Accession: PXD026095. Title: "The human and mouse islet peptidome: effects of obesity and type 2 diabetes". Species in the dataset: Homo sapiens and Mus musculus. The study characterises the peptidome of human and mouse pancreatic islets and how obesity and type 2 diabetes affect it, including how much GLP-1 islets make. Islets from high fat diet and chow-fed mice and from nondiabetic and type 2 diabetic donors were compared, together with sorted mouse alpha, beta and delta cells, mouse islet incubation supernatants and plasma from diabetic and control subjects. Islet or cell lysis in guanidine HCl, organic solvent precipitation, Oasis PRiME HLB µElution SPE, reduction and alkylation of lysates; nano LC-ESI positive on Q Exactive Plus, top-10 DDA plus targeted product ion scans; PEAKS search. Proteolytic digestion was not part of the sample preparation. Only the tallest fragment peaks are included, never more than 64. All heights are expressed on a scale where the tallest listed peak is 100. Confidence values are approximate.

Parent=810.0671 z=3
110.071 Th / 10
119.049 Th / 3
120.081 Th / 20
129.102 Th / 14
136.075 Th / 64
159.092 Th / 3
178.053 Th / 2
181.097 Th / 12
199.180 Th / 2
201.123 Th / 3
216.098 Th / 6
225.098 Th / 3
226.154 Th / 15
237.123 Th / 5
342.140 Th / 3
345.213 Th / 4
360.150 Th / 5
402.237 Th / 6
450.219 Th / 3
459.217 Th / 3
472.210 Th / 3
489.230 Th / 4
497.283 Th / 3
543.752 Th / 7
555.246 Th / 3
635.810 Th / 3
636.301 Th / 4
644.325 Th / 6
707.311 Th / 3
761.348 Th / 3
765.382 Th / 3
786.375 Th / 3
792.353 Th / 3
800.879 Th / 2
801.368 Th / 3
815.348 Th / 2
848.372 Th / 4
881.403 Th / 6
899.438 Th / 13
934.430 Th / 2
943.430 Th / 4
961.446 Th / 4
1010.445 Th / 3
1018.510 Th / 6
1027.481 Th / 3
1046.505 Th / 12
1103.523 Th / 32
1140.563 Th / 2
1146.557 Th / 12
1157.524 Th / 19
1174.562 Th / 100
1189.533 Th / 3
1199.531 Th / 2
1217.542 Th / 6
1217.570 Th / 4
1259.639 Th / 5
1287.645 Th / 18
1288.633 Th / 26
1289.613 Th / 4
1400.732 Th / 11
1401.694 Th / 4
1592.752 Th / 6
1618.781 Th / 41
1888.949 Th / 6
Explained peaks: 181.10 is y1; 497.28 is b4; 899.44 is b8; 450.22 is b8²⁺; 1046.51 is b9; 1103.52 is b10; 1174.56 is b11; 1287.65 is b12; 644.33 is b12²⁺; 1400.73 is b13; 1888.95 is b18; 1010.45 is y10-H2O; 543.75 is b10-NH3²⁺; 1157.52 is b11-NH3; 635.81 is b12-NH3²⁺; 1018.51 is a9; 201.12 is int(LS); 216.10 is int(TN); 225.10 is int(HS); 360.15 is int(GSNT); 110.07 is imm(H); 120.08 is imm(F); 136.08 is imm(Y)
Sequence: FLVHSSNNFGAILSSTNVGSNTY-(amid)
Match confidence: 90%
Could also be: none found
Modifications: amidation on the C-terminus
Molecular formula: C107H162N30O35
Theoretical neutral mass: 2427.1819 Da
Mass error: -1.0 ppm
Bond coverage: 9 of 22
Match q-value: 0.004
Source protein: Islet amyloid polypeptide (IAPP, P10997)
Protein's organism: Homo sapiens
Neutral mass: 2427.179 Da
Order not shown by the fragments: F1-H4, S5-N8, S14-V18, G19-T22